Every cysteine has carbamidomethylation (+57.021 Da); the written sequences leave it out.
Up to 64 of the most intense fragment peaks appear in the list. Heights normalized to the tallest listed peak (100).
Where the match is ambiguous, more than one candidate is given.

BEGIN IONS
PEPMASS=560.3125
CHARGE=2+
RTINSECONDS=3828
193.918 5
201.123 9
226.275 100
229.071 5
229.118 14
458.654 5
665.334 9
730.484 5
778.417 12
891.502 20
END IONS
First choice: VELLQQYAR (confidence 90%)
Monoisotopic mass: 1118.6084 Da
Error: +1.8 ppm
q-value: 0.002
Protein: ATP citrate synthase (CHLRE_02g088600v5, A0A2K3E135)
Species: Chlamydomonas reinhardtii
Peak annotations: a2 at 201.12 | b2 at 229.12 | y5 at 665.33 | y6 at 778.42 | y7 at 891.50

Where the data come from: The study covers Synechocystis sp. PCC 6803 and Chlamydomonas reinhardtii. Sample details: extract: co-immunoprecipitation eluate, in-gel trypsin digest. Proteolytic enzyme: trypsin. Fragmentation: HCD.